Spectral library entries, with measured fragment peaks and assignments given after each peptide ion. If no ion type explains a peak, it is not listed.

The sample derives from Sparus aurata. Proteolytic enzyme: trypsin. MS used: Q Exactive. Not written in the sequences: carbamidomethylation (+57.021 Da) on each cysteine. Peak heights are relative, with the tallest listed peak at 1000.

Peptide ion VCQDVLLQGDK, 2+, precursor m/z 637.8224
1015.534 | 345 = y9
998.511 | 247 = y9-NH3
887.478 | 420 = y8
772.450 | 237 = y7
673.383 | 377 = y6
588.284 | 119 = y10 2+
579.776 | 126 = y10-NH3 2+
560.300 | 354 = y5
503.189 | 152 = b4
447.217 | 247 = y4
430.191 | 163 = y4-NH3
404.121 | 156 = internal CQD
343.159 | 115 = internal QDV
319.159 | 250 = y3
260.105 | 497 = b2
244.128 | 152 = y2-H2O
232.110 | 208 = a2
147.112 | 511 = y1
133.042 | 196 = imm C(cam)
130.086 | 378 = y1-NH3
129.102 | 1000 = y1-H2O
101.071 | 519 = imm Q
Certainty: high

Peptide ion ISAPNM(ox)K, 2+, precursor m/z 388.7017
663.314 | 108 = y6
599.315 | 66 = y6-CH4SO
576.282 | 59 = y5
512.284 | 58 = y5-CH4SO
505.245 | 193 = y4
488.218 | 22 = y4-NH3
487.235 | 12 = y4-H2O
441.247 | 120 = y4-CH4SO
408.192 | 26 = y3
359.138 | 22 = internal PNM(ox)
344.194 | 16 = y3-CH4SO
294.148 | 44 = y2
254.151 | 39 = b3-H2O
253.126 | 37 = y4 2+
212.104 | 19 = internal PN
201.124 | 80 = b2
183.113 | 103 = b2-H2O
173.129 | 107 = a2
159.077 | 13 = internal SA
147.113 | 13 = y1
131.082 | 13 = internal SA-CO
129.103 | 17 = y1-H2O
87.056 | 11 = imm N
86.097 | 1000 = imm L/I
84.081 | 14 = imm K-NH3
70.066 | 33 = imm P
Certainty: high